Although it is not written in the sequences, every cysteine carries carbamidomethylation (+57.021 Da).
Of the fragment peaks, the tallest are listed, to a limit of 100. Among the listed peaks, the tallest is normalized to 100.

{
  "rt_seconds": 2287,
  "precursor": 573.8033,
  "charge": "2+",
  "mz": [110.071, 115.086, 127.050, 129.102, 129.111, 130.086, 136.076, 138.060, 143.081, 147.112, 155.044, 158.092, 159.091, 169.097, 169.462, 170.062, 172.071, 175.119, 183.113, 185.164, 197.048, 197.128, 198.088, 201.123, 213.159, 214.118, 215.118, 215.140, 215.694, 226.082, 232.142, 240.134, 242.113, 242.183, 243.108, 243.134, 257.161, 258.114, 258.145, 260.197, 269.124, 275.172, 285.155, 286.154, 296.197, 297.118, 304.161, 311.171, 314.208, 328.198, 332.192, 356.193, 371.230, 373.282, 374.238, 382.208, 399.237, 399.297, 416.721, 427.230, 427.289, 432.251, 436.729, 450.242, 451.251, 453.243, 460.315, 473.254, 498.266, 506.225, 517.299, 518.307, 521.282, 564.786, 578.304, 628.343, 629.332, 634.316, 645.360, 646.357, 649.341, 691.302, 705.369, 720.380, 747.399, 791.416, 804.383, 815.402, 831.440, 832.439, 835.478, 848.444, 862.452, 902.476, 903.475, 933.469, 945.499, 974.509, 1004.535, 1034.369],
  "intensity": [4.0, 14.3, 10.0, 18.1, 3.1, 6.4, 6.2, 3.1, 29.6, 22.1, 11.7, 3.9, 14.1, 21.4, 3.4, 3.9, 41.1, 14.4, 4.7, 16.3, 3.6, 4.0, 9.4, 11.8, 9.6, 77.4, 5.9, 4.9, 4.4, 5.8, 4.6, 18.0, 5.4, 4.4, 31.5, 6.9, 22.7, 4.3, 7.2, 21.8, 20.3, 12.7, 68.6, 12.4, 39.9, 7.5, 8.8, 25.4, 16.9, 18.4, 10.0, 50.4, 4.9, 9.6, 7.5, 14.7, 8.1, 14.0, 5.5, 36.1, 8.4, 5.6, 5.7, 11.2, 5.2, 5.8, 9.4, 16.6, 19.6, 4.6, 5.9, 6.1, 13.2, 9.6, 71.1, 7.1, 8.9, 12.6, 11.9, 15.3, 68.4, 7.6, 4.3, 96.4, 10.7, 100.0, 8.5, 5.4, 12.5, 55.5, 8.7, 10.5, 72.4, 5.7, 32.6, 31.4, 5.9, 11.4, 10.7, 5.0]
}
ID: AAAAAAAAGAFAGR
Confidence in the match: almost certain
PTMs: none; Formula: C49H79N17O15; Precursor error: -1.8 ppm; Explained intensity: 48%; Bond coverage: 11 of 13; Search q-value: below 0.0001; Protein: Solute carrier family 15 member 4 (SLC15A4, Q8N697); Residues: 20-33; Species: Homo sapiens; Measured neutral mass: 1145.592 Da; Order not fixed by the main ion series: F11-A12
Peak assignments: a2 115.086 | b2 143.081 | y1-NH3 158.092 | y1 175.119 | b3 214.118 | y2 232.142 | a4 257.161 | b4 285.155 | y3-NH3 286.154 | a5 328.198 | b5 356.193 | a6 399.237 | b6 427.230 | y4 450.242 | b7 498.266 | y5 521.282 | y6 578.304 | y7 649.341 | y8 720.380 | y9 791.416 | y10 862.452 | y12 1004.535

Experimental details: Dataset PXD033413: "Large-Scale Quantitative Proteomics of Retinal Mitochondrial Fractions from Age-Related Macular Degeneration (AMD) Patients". Species: Homo sapiens. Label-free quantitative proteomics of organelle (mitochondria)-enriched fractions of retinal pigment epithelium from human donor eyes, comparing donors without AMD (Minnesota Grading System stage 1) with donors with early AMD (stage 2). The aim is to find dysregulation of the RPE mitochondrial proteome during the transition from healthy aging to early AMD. The sample: material: retinal pigment epithelium, organelle-enriched fraction; clinical group: early AMD (Minnesota Grading System stage 2). enzyme=trypsin. The peptides were measured on Orbitrap Fusion Lumos.